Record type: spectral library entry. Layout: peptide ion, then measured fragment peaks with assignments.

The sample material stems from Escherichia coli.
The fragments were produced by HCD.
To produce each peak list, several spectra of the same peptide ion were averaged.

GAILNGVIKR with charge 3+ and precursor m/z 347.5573
74.061	6	?
84.046	2	?
84.082	7	Imm-K-NH3
86.098	100	Imm-L/I
101.072	28	a2
110.072	2	?
120.082	5	?
129.067	12	b2
129.103	16	?
130.087	3	?
136.077	7	?
141.103	3	?
147.114	6	?
157.135	5	?
169.098	3	?
171.114	9	?
172.073	2	internal-NG
175.120	7	y1
183.114	2	?
199.109	3	?
199.182	13	internal-IL-CO
211.109	2	?
217.135	1	?
227.177	4	internal-IL
228.136	3	internal-LN
240.136	3	?
242.152	2	b3
242.188	2	internal-IK
271.142	2	internal-NGV
275.210	2	?
285.158	2	internal-LNG
286.699	3	y5^2
303.217	2	y2
313.216	4	?
324.691	2	?
326.203	2	?
333.204	7	?
335.208	4	y6-NH3^2
337.190	1	?
339.205	3	?
343.721	11	y6^2
382.746	1	?
388.295	2	?
391.259	2	?
391.751	5	y7-NH3^2
400.264	17	y7^2
416.301	8	y3
420.293	2	?
420.794	6	?
436.259	1	?
455.301	1	?
456.806	2	y8^2
469.321	2	?
501.380	2	?
513.305	2	?
515.371	2	y4
572.392	12	y5
669.408	4	y6-NH3
671.465	2	?
672.486	2	?
686.435	20	y6
697.406	2	?
743.529	3	?
799.521	3	y7
Conf.: 0.99

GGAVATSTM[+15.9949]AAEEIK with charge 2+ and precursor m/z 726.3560
101.071	10	?
102.055	12	Imm-E
110.071	27	?
120.081	32	?
129.066	9	?
129.102	26	y1-H2O
130.087	20	y1-NH3
136.076	12	?
141.066	27	?
143.118	26	?
147.113	38	y1
157.134	14	?
158.093	12	a3
169.098	11	?
173.092	12	?
173.129	10	?
175.119	45	?
185.129	17	?
186.087	100	b3
191.118	25	?
201.087	11	?
201.124	13	?
203.067	8	?
212.103	15	?
217.134	9	?
219.080	8	?
219.113	14	?
229.131	14	?
240.099	11	?
240.135	9	?
244.093	8	?
245.077	11	?
257.125	28	?
257.161	42	a4
260.197	18	y2
285.156	24	b4
298.141	9	?
311.172	9	?
328.198	12	?
330.130	8	internal-AEE
332.109	9	?
371.230	10	y3-H2O
389.240	11	y3
395.203	26	?
401.167	8	internal-AAEE
518.282	17	y4
541.300	10	?
589.319	16	y5
605.296	10	?
660.358	17	y6
710.312	18	?
743.393	9	y7-CH4SO
807.389	9	y7
844.434	12	y8-CH4SO
880.419	19	?
908.422	12	?
931.475	17	y9-CH4SO
945.468	10	?
995.477	10	y9
1009.464	14	?
1032.522	20	y10-CH4SO
1096.524	10	y10
1103.560	20	y11-CH4SO
1167.564	10	y11
Conf.: 0.99

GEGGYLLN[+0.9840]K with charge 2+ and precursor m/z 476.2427
70.029	2	?
70.066	11	?
72.081	66	?
84.045	16	Imm-E-H2O
84.081	13	Imm-K-NH3
86.097	35	Imm-L/I
87.056	6	?
88.040	4	?
96.045	7	?
97.363	4	?
97.370	7	?
98.097	4	?
101.071	5	?
101.107	2	Imm-K
102.055	27	Imm-E
104.053	2	?
120.081	17	?
124.039	17	?
129.102	12	y1-H2O
130.049	2	?
130.087	9	y1-NH3
133.060	4	?
136.066	2	?
136.076	29	Imm-Y
141.066	70	?
142.050	4	?
147.113	21	y1
158.093	2	?
159.062	2	?
159.076	100	a2
159.090	3	?
170.044	5	?
175.119	10	?
187.071	51	b2
191.118	2	?
193.097	2	internal-GY-CO
199.072	2	?
221.092	2	internal-GY
226.119	2	?
244.093	6	b3
244.129	9	y2-H2O
245.112	8	y2-NH3
262.139	60	y2
277.154	2	internal-YL
278.113	21	internal-GGY
306.160	4	?
334.176	2	internal-GYL
357.211	2	y3-H2O
361.149	6	?
363.202	10	?
375.224	28	y3
377.195	6	?
389.147	2	?
391.197	14	internal-GGYL
404.074	2	?
406.074	2	?
488.308	9	y4
491.238	5	?
504.283	2	?
531.260	2	?
708.389	2	y6
765.416	21	y7
765.549	2	?
911.174	2	?
Conf.: 0.99

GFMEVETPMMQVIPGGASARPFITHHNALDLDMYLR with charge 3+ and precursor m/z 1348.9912
291.118	6	?
336.140	11	b3
415.199	3	?
417.180	4	?
437.188	6	a4
465.184	21	b4
488.195	5	internal-PMMQ
489.205	3	internal-MEVE
519.230	4	?
536.257	7	a5
546.236	3	b5-H2O
548.221	4	?
564.252	10	b5
566.233	4	?
582.311	29	y4
587.272	9	internal-PMMQV
647.285	4	?
665.299	6	a6
677.263	3	?
693.295	7	b6
695.278	4	?
749.339	3	?
766.348	4	a7
776.332	8	b7-H2O
794.343	13	b7
810.423	27	y6
1084.558	6	?
1109.572	3	y9
1118.239	4	?
1136.084	3	?
1153.483	3	b10
1194.611	3	?
1221.647	3	?
1223.619	5	y10
1228.130	4	y22^2
1267.646	3	y23-H2O^2
1268.145	8	y23-NH3^2
1276.651	100	y23^2
1281.595	4	?
1333.195	22	y24^2
1343.324	6	p-NH3^3
1360.678	5	y11
1380.610	5	b12
1382.728	13	y25^2
1438.262	5	?
1438.746	7	?
1446.760	13	y26^2
1493.698	4	b13
1512.282	10	y27^2
1577.798	5	y28^2
1617.317	3	y29-H2O^2
1617.812	9	y29-NH3^2
1626.321	93	y29^2
1654.834	4	?
1668.338	4	y30-NH3^2
1676.841	22	y30^2
1732.348	6	b32^2
1741.358	24	y31^2
1790.895	8	y32^2
1855.419	3	y33^2
1856.429	6	?
1970.994	3	?
2443.229	6	?
2670.341	3	?
Conf.: 0.99

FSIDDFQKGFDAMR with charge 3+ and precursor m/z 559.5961
116.072	22	?
120.082	100	Imm-F
129.103	7	?
130.087	4	?
136.077	2	?
149.024	3	?
157.135	6	?
159.093	2	?
162.092	8	?
173.130	12	internal-SI-CO
175.121	7	y1
183.151	2	?
185.094	5	?
185.130	5	?
187.145	4	?
199.182	3	?
201.125	5	internal-SI
203.104	5	?
207.114	20	a2
211.146	3	?
229.156	3	?
233.167	8	?
235.109	12	b2
239.152	2	?
240.135	4	?
245.114	4	?
261.162	2	?
263.141	5	?
276.136	4	internal-FQ
344.148	5	internal-IDD
348.206	3	?
360.194	21	?
361.197	38	?
377.199	13	y3
378.133	3	internal-DDF
412.711	2	y7^2
428.217	4	?
431.180	2	internal-SIDD
461.291	7	?
468.229	3	y8-NH3^2
492.226	4	y4
537.273	3	?
550.276	7	y9^2
592.332	4	?
601.837	2	?
607.788	7	y10^2
639.295	4	y5
656.792	2	y11-NH3^2
665.302	13	y11^2
671.429	5	?
681.343	3	?
696.317	32	y6
708.408	6	?
708.905	6	?
721.845	10	y12^2
765.359	13	y13^2
786.496	4	?
794.428	6	?
824.413	18	y7
935.448	3	y8-NH3
952.473	7	y8
1004.571	5	?
1099.549	3	y9
1329.599	3	y11
Conf.: 0.99

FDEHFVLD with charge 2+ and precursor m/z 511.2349
160.095	5	?
170.060	8	?
175.119	11	?
183.150	6	?
197.129	5	?
211.144	4	?
217.098	5	?
217.134	5	?
226.119	24	?
235.105	6	a2
245.129	6	?
247.128	41	y2
249.099	7	internal-EH-H2O
253.093	7	?
263.102	6	b2
267.109	18	internal-EH
285.133	10	internal-HF
312.048	8	?
324.643	6	?
330.059	10	?
338.640	8	b5^2
345.225	8	?
348.070	10	?
367.185	8	?
372.672	6	?
374.177	57	?
382.135	14	internal-DEH
384.202	8	internal-HFV
396.168	4	internal-EHF-H2O
408.208	4	?
414.177	18	internal-EHF
428.036	5	?
430.717	6	?
440.761	5	?
446.271	4	?
460.250	4	?
475.267	4	?
501.210	19	a4
502.221	4	a4 13C
508.252	5	?
513.247	8	internal-EHFV
524.062	4	?
529.205	66	b4
542.070	5	?
583.250	6	?
597.266	6	?
600.280	7	?
609.299	6	?
628.273	32	?
648.276	40	a5
676.272	100	b5
741.355	15	y6-H2O
747.344	25	a6
757.330	5	b6-H2O
775.341	98	b6
777.362	9	?
778.379	5	?
795.383	5	?
833.416	4	?
834.423	8	?
861.432	4	?
874.397	4	y7
888.424	5	b7
987.494	17	?
Conf.: 0.99